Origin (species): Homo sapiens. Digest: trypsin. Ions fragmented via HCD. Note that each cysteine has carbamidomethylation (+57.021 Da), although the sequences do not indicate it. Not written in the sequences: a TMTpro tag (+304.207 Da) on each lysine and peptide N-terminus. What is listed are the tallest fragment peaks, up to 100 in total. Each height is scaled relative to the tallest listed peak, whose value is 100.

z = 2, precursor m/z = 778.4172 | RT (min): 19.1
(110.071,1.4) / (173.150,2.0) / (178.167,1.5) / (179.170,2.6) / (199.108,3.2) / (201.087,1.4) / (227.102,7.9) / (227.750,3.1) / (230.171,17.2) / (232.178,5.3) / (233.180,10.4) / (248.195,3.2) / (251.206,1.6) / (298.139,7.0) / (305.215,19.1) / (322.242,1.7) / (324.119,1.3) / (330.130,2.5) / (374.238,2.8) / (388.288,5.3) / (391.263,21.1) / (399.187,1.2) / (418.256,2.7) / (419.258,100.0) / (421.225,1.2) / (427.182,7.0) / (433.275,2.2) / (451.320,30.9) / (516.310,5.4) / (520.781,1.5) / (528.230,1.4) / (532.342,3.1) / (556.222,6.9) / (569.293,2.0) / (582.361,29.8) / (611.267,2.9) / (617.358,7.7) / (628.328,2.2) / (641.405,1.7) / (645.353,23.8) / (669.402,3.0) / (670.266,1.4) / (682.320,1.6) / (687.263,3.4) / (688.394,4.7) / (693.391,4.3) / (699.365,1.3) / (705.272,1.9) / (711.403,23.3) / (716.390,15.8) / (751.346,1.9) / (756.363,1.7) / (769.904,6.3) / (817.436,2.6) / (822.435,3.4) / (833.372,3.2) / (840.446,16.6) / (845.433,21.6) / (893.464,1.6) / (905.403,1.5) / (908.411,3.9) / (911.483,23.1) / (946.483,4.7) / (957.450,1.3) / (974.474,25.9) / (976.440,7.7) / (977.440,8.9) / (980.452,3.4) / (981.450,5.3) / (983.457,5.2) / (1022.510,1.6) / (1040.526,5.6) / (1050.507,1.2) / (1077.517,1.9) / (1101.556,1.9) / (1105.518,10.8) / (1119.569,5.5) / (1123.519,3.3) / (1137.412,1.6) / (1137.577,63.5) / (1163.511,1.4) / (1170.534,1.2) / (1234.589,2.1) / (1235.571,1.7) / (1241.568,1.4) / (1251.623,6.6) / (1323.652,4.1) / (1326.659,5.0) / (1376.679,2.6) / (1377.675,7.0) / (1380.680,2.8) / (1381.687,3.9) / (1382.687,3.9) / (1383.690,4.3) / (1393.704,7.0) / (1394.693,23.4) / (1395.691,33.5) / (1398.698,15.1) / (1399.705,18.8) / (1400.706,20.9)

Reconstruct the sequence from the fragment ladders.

The precursor has m/z 778.4172 and charge 2+, which gives a neutral mass of 1554.820 Da.

Reading from the C-terminal end, the y series starts at water plus a proton (19.018):
y1 451.320: +432.302 = K(+304.21)
y2 582.361: +131.041 = M
y3 711.403: +129.042 = E
y4 840.446: +129.043 = E
y5 911.483: +71.037 = A
y6 1040.526: +129.043 = E
y7 1137.577: +97.051 = P
Subtract the last y ion from the whole peptide (MH+): 418.25 = N with the terminal +304.21

b series | from N-terminus | start H+ (1.007):
b1 419.258: +418.251 = N with the terminal +304.21
b2 516.310: +97.052 = P
b3 645.353: +129.043 = E
b4 716.390: +71.037 = A
b5 845.433: +129.043 = E
b6 974.474: +129.041 = E
b7 1105.518: +131.044 = M
Last b ion to whole peptide (MH+, less water): 432.30 = K(+304.21)

For the matched peptide, NPEAEEMK, the calculated mass is 1554.821 Da.

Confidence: very strong, 99%
Ion assignments:
  199.108 int PE-28
  201.087 int EA
  227.102 int PE
  298.139 int PEA
  305.215 intact tag
  330.130 int EAE
  391.263 a1
  419.258 b1
  427.182 int PEAE
  451.320 y1
  516.310 b2
  556.222 int PEAEE
  569.293 y7^2
  582.361 y2
  617.358 a3
  628.328 b3-17
  645.353 b3
  687.263 int PEAEEM
  688.394 a4
  693.391 y3-18
  699.365 b4-17
  711.403 y3
  716.390 b4
  769.904 precursor-17^2
  817.436 a5
  822.435 y4-18
  840.446 y4
  845.433 b5
  893.464 y5-18
  911.483 y5
  946.483 a6
  957.450 b6-17
  974.474 b6
  1022.510 y6-18
  1040.526 y6
  1077.517 a7
  1105.518 b7
  1119.569 y7-18
  1137.577 y7